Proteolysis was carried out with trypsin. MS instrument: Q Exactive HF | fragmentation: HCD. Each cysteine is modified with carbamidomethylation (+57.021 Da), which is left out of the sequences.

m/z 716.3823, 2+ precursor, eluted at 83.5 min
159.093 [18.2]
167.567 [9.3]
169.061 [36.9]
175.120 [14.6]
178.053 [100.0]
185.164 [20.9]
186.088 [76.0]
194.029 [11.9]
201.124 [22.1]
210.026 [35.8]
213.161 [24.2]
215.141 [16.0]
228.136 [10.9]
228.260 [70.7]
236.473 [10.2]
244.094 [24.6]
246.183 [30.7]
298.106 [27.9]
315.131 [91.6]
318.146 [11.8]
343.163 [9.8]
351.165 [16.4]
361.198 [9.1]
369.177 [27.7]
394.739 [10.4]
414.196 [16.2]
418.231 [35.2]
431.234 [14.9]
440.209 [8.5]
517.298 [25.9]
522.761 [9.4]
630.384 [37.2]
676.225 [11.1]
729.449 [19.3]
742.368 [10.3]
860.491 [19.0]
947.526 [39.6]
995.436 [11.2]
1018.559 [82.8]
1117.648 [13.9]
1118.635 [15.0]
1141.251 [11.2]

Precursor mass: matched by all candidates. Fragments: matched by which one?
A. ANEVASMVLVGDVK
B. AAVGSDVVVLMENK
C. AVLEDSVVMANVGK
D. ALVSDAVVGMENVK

The answer is A. The matched b and y ions number 12 for A, 0 for B, 0 for C and 1 for D.

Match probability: 0.99
Peak annotations:
- b3, 315.131
- y10, 1018.559
- b2, 186.088
- y9, 947.526
- y6, 630.384
- b2-NH3, 169.061
- y4, 418.231
- y2, 246.183
- b3-NH3, 298.106
- y5, 517.298
- internal NE, 244.094
- internal VL, 213.161
- internal VL-CO, 185.164
- y7, 729.449
- y8, 860.491
- b4, 414.196
- internal SMVL, 431.234
- y11, 1117.648
- internal NEV, 343.163